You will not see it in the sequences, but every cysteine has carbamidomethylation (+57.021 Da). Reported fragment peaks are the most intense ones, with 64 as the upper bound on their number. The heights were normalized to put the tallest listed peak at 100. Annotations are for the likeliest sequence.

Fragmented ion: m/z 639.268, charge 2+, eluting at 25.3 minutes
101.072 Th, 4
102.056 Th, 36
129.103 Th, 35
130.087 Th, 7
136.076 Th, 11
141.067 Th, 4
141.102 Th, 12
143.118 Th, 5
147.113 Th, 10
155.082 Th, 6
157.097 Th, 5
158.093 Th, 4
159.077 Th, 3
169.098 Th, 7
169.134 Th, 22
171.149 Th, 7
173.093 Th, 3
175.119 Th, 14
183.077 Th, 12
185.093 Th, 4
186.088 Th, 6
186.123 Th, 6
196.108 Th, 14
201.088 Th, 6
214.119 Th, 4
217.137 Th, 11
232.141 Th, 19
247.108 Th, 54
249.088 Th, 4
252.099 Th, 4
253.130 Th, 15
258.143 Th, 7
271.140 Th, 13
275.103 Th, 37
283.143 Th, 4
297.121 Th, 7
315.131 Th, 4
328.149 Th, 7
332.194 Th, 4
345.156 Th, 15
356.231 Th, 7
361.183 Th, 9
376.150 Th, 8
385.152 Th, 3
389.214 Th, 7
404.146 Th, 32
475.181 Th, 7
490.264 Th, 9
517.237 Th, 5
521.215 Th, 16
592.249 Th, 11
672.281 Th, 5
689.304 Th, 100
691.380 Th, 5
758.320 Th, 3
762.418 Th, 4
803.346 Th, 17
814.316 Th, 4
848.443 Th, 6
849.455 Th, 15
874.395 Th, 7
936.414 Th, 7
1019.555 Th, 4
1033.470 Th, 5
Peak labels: 175.12 is y1 | 232.14 is y2 | 361.18 is y3 | 521.22 is y4 | 592.25 is y5 | 689.30 is y6 | 345.16 is y6²⁺ | 803.35 is y7 | 275.10 is b2 | 404.15 is b3 | 475.18 is b4 | 158.09 is y1-NH3 | 672.28 is y6-NH3 | 247.11 is a2 | 376.15 is a3 | 141.10 is int. PA-CO | 169.10 is int. PA | 173.09 is int. EA-CO | 183.08 is int. EA-H2O | 186.09 is int. AN | 201.09 is int. EA | 283.14 is int. ANP | 297.12 is int. EAN-H2O | 315.13 is int. EAN | 101.07 is immonium Q | 102.06 is immonium E | 136.08 is immonium Y
Assignment: (pyro)-QYEANPACEGR
Estimated probability: 0.99
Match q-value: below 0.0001; From protein: Ras protein specific guanine nucleotide releasing factor 2 (RASGRF2, A0ABI7Z044); Residues: 365-375; Species: Felis catus

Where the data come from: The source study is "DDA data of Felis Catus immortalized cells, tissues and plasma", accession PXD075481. The sample under study is from Felis catus. Sample details: material: brain tissue; health: healthy. Cleavage enzyme: trypsin. Data were collected with HCD fragmentation on Q Exactive HF.